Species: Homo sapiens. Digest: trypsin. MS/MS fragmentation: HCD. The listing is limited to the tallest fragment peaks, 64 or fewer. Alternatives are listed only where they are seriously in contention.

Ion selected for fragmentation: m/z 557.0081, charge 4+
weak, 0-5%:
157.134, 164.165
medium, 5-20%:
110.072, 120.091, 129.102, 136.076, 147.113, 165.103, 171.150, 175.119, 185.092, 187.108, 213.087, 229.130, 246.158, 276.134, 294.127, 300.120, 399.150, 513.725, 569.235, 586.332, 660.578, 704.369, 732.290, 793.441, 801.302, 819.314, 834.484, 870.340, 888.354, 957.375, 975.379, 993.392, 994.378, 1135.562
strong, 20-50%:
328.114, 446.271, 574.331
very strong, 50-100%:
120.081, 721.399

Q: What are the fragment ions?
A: 110.072 is immonium H, 120.081 is immonium F, 136.076 is immonium Y, 175.119 is y1, 185.092 is internal SP, 213.087 is internal PD, 229.130 is y2-NH3, 246.158 is y2, 276.134 is internal FQ, 300.120 is internal SPD, 328.114 is internal PDD, 399.150 is internal PDDA, 446.271 is y4, 569.235 is b6, 574.331 is y5, 704.369 is y6-NH3, 721.399 is y6, 732.290 is b7, 801.302 is b8-H2O, 819.314 is b8, 834.484 is y7, 888.354 is b9-H2O, 975.379 is b10-H2O, 993.392 is b10, 1135.562 is y10

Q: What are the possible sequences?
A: SGSAHEYSSSPDDAIFQSLAR (prob. 0.99)

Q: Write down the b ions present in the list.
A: b6, b7, b8 and b10.

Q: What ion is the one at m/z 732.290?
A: The ion at m/z 732.290 is b7, corresponding to the first 7 residues (SGSAHEY), charge 1+.

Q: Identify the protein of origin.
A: Carboxypeptidase E (CPE, P16870), residues 263 to 283.